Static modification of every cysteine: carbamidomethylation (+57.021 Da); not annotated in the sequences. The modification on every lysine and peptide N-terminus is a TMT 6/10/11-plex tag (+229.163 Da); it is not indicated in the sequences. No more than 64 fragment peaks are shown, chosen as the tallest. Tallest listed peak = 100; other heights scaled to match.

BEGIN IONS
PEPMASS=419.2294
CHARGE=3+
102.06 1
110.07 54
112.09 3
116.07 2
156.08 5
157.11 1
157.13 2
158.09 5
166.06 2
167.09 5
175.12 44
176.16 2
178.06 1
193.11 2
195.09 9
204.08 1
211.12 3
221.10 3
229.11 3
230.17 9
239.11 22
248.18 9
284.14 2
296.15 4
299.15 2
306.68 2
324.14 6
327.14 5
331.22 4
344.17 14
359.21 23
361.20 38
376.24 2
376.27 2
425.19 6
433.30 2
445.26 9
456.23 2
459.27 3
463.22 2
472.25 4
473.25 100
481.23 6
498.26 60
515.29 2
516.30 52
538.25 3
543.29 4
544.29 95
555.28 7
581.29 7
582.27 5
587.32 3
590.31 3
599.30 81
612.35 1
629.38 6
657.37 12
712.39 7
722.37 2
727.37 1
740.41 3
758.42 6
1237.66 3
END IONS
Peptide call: ENAITHWR
Confidence: high
Theoretical neutral mass: 1254.6672 Da | Explained intensity: 88% | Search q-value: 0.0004 | Protein: Nucleoside diphosphate kinase-like domain-containing protein (NEMVEDRAFT_v1g140474, A7T0J8) | Species: Nematostella vectensis | Stretches of unproven order: none
Identified fragments: 102.06 [immonium E], 110.07 [immonium H], 112.09 [immonium R-NH3], 157.11 [y1-H2O], 158.09 [y1-NH3], 175.12 [y1], 211.12 [int(TH-CO)], 221.10 [int(TH-H2O)], 230.17 [tag ion], 239.11 [int(TH)], 296.15 [int(HW-CO)], 324.14 [int(HW)], 331.22 [a1], 344.17 [y2-NH3], 359.21 [b1], 361.20 [y2], 425.19 [int(THW)], 445.26 [a2], 456.23 [b2-NH3], 473.25 [b2], 481.23 [y3-NH3], 498.26 [y3], 516.30 [a3], 544.29 [b3], 581.29 [y4-H2O], 582.27 [y4-NH3], 599.30 [y4], 629.38 [a4], 657.37 [b4], 712.39 [y5], 740.41 [b5-H2O], 758.42 [b5]

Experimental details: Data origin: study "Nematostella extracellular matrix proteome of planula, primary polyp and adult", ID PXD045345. The material is from Nematostella vectensis. Experimental condition: material: decellularized mesoglea (extracellular matrix). Proteins were subjected to digestion with trypsin. Instrument for these spectra: Q Exactive.